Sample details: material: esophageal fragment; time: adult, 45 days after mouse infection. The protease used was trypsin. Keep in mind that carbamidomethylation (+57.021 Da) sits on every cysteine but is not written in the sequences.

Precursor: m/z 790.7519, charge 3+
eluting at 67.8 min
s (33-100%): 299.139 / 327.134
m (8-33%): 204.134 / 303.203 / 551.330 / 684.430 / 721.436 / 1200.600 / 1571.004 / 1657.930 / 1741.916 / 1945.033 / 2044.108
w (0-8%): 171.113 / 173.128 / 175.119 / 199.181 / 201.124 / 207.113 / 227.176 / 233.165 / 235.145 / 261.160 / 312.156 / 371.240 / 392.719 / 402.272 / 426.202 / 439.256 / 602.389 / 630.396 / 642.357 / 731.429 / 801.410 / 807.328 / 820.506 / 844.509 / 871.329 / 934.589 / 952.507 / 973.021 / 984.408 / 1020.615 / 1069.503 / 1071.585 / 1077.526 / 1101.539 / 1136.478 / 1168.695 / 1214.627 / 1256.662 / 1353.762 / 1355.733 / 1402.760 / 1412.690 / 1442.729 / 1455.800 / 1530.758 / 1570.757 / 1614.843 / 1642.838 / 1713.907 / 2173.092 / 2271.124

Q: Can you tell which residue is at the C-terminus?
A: That is lysine (K).

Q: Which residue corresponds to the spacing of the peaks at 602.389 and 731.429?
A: The difference is 129.040, which corresponds to glutamate (E), residue mass 129.043.

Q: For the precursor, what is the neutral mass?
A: From (m/z − 1.00728) × 3 we get 2369.234 Da.

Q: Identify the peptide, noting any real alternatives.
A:
#1 YYVATDVRPTCSLLESLVVGK [high, 99%]

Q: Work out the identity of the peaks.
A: internal-VA = 171.113, internal-SL-CO = 173.128, internal-LL-CO = 199.181, internal-SL = 201.124, y2+ = 204.134, internal-LL = 227.176, a2+ = 299.139, y3+ = 303.203, b2+ = 327.134, y4+ = 402.272, b3+ = 426.202, y6+ = 602.389, y7+ = 731.429, y8+ = 844.509, y18++ = 973.021, y13+ = 1402.760, y15+ = 1657.930, y18+ = 1945.033, y19+ = 2044.108

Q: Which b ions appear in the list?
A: b2 and b3.

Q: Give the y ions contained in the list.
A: y2, y3, y4, y6, y7, y8, y13, y15, y18 and y19.

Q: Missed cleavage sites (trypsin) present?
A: Missed cleavages: none.